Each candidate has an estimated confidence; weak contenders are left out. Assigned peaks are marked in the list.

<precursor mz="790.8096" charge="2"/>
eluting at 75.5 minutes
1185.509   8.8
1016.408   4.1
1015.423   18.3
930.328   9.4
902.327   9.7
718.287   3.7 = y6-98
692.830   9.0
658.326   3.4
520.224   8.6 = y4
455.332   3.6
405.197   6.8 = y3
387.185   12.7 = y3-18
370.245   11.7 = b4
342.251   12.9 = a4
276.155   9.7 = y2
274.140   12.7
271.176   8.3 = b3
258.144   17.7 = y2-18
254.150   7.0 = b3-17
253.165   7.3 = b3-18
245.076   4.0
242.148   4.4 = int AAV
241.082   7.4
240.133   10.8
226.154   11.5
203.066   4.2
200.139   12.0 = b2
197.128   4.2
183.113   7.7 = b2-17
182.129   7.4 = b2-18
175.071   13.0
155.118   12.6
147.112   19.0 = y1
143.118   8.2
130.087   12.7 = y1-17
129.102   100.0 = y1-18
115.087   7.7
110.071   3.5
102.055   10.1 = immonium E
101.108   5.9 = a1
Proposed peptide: KAAVLS(ph)DS(ph)EDEEK
How sure: 99%
Other contenders: none found
PTMs: phosphorylation on S6 and phosphorylation on S8
Formula: C58H99N15O32P2
Theoretical neutral mass: 1579.6056 Da
Error: -0.6 ppm
Cleavages seen: 7 of 12
Order not shown by the fragments: K1-A2, L5-E9

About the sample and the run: The material is from Homo sapiens. Experimental condition: health: multiple myeloma; strain: MM.1S; extract: phosphopeptide enrichment (Fe3+-IMAC). The proteins were cleaved with trypsin. Setup: Q Exactive Plus, HCD.